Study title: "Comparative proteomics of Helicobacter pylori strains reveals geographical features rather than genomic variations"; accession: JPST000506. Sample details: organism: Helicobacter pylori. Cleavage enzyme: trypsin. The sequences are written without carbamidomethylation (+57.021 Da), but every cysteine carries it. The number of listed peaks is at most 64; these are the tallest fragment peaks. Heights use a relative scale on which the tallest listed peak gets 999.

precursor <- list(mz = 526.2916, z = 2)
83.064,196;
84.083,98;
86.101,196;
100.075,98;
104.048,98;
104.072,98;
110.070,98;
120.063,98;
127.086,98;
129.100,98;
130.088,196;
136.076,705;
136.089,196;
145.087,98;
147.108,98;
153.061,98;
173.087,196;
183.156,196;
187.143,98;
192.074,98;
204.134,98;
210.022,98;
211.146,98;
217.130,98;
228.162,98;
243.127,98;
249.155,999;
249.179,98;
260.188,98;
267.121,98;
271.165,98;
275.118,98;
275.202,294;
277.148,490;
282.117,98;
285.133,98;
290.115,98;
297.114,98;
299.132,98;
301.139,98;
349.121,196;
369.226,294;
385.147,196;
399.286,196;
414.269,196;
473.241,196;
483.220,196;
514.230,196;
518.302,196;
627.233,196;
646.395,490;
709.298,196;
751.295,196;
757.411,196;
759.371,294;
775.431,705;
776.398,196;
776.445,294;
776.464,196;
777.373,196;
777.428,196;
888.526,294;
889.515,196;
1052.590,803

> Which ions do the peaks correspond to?
147.108 (y_1) | 275.202 (y_2) | 646.395 (y_6) | 775.431 (y_7) | 888.526 (y_8) | 277.148 (b_2) | 777.373 (b_7) | 129.100 (y_1-H2O) | 130.088 (y_1-NH3) | 757.411 (y_7-H2O) | 759.371 (b_7-H2O) | 249.155 (a_2) | 136.076 (imm(Y)) | 776.445 (y_7 13C) | 889.515 (y_8 13C)

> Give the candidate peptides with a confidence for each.
#1 YLENASVKK [99%]

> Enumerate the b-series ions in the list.
b2 and b7.

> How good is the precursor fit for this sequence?
The expected m/z is 526.2928, making the error -2.2 ppm.